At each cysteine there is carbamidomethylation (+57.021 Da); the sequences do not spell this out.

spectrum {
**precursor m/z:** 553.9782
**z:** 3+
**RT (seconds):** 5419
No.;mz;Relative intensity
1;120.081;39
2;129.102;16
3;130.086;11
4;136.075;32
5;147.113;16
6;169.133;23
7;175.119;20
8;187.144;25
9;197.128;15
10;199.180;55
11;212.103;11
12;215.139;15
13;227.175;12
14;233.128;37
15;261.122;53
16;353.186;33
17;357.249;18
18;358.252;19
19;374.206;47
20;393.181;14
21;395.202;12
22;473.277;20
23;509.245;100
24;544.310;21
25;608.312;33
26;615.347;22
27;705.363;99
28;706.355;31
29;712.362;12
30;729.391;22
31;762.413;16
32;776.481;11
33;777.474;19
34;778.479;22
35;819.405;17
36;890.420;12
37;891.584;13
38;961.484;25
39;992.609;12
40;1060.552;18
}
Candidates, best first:
  LLPYLVAANPVNYGR, probability 0.99
Modified residues: none; Formula: C78H122N20O20; Intensity explained: 67%; Organism: Homo sapiens; Order not fixed by the main ion series: P3-L5, Y13-G14
Labelled peaks: 136.08 Imm-Y, 169.13 internal PV-CO, 175.12 y1, 197.13 internal PV, 199.18 a2, 212.10 internal NP, 227.18 b2, 233.13 internal PY-CO, 261.12 internal PY, 353.19 y6(2+), 374.21 internal LPY, 395.20 y3, 473.28 internal PYLV, 509.25 y4, 544.31 internal PYLVA, 608.31 y5, 615.35 internal PYLVAA, 705.36 y6, 819.41 y7, 961.48 y9, 1060.55 y10

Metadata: organism=Homo sapiens. Proteins were proteolysed with trypsin. Which fragmentation method? HCD.